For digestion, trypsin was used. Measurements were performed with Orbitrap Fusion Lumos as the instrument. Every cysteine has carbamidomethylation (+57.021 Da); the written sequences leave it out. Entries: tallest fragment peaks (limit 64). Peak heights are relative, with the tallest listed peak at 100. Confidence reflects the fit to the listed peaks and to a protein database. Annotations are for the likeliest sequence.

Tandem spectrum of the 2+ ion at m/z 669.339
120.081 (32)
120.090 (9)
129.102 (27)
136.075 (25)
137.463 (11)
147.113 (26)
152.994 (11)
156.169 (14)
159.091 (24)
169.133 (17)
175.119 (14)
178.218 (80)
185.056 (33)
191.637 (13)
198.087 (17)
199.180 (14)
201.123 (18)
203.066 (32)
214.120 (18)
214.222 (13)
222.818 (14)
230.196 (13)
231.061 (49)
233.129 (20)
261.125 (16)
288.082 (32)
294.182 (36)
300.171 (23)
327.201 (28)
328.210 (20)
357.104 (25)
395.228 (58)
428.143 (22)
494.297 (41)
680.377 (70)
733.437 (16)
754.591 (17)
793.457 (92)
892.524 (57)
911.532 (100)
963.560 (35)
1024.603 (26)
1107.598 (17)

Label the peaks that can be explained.
  147.113 y1
  294.182 y2
  395.228 y3
  494.297 y4
  680.377 y5
  793.457 y6
  892.524 y7
  963.560 y8
  231.061 b2
  288.082 b3
  129.102 y1-H2O
  357.104 b4-H2O
  428.143 b5-H2O
  203.066 a2
  201.123 VT internal
  300.171 IW internal
  120.081 F immonium
  159.091 W immonium

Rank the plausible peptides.
DDGSAVIWVTFK, 0.99

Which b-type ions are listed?
b2 and b3.